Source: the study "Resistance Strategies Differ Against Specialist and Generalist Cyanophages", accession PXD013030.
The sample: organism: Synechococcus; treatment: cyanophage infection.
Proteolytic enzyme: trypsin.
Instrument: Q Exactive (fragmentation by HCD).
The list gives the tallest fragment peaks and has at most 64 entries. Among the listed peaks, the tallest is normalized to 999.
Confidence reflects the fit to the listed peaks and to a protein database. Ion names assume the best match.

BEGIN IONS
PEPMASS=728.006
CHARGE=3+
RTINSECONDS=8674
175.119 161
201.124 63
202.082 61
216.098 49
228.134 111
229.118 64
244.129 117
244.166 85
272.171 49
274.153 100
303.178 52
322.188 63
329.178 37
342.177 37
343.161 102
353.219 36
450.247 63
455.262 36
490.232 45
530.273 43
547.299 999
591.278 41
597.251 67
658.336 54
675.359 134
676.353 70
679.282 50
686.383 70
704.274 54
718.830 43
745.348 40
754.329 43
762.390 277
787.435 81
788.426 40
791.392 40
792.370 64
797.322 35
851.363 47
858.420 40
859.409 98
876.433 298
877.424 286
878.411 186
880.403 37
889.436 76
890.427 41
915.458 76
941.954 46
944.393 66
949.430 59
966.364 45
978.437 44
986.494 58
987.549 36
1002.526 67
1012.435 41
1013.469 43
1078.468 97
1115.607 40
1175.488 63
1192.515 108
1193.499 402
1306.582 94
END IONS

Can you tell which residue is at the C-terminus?
Arginine (R)

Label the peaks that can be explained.
  547.299 y4
  1193.499 b11
  876.433 y7
  762.390 y6
  175.119 y1
  675.359 y5
  244.129 KD internal
  228.134 b3
  343.161 b4
  274.153 y4^2+
  859.409 y7-NH3
  1078.468 b10
  1306.582 b12
  597.251 b11^2+
  229.118 LD internal
  450.247 y3
  1175.488 b11-H2O
  201.124 LD-CO internal
  202.082 NS internal
  949.430 b9
  658.336 y5-NH3
  303.178 y2
  216.098 SQ internal
  490.232 b5
  530.273 y4-NH3
  754.329 b14^2+
  591.278 b6
  858.420 y7-H2O

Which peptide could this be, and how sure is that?
* GGLDFTKDDEN[Deamidated]INSQPFQR (prob. 98%)

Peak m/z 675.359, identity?
The signal at m/z 675.359 corresponds to y5, namely the last 5 residues (QPFQR), charge 1+.